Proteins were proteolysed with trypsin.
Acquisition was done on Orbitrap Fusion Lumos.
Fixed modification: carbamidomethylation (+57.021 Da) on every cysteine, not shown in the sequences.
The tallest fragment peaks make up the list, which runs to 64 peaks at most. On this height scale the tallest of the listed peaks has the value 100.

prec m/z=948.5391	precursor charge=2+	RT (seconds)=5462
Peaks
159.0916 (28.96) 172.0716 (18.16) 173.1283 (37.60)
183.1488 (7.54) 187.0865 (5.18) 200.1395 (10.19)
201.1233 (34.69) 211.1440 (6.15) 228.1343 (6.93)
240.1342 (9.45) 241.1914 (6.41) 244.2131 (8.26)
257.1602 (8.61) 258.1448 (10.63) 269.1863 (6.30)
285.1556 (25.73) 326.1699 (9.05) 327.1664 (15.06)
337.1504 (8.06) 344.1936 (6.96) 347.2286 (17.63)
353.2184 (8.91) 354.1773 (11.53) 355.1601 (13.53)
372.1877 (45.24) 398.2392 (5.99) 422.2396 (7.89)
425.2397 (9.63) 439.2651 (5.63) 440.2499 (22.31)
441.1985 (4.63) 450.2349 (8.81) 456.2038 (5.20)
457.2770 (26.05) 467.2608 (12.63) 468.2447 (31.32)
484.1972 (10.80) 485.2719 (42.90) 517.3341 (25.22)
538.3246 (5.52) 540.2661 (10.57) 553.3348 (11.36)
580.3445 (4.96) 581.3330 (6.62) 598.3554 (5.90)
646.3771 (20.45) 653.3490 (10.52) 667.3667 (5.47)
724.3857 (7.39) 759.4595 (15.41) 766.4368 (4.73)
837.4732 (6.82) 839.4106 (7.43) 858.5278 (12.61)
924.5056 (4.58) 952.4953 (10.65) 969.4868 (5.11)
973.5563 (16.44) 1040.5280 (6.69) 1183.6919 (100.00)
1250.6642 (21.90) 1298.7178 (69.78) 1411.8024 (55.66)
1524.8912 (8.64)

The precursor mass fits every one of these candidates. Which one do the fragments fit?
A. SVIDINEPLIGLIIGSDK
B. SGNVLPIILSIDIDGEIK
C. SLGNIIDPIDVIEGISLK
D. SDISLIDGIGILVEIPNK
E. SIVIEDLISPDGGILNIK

Answer: C, SLGNIIDPIDVIEGISLK. b and y ions that find a matching peak: 0 for A, 0 for B, 15 for C, 0 for D and 1 for E.

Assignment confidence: confident, 99%
Peak assignments: y11 at 1183.6919 | y12 at 1298.7178 | y13 at 1411.8024 | b4 at 372.1877 | b5 at 485.2719 | a2 at 173.1283 | b2 at 201.1233 | b5-NH3 at 468.2447 | a5 at 457.2770 | internal LGN at 285.1556 | y5 at 517.3341 | y6 at 646.3771 | internal GN at 172.0716 | y3 at 347.2286 | y9 at 973.5563 | y7 at 759.4595 | b4-NH3 at 355.1601 | b5-H2O at 467.2608 | y8 at 858.5278 | b4-H2O at 354.1773 | b3 at 258.1448 | internal NI-CO at 200.1395 | internal PIDV at 425.2397 | b3-H2O at 240.1342 | internal IDP at 326.1699 | y14 at 1524.8912 | internal PI-CO at 183.1488 | a4 at 344.1936 | internal NI at 228.1343 | b6-NH3 at 581.3330 | internal PI at 211.1440 | internal LGNI at 398.2392 | b6 at 598.3554 | internal PIDVI at 538.3246 | internal PIDVIE at 667.3667 | b6-H2O at 580.3445 | internal DPID at 441.1985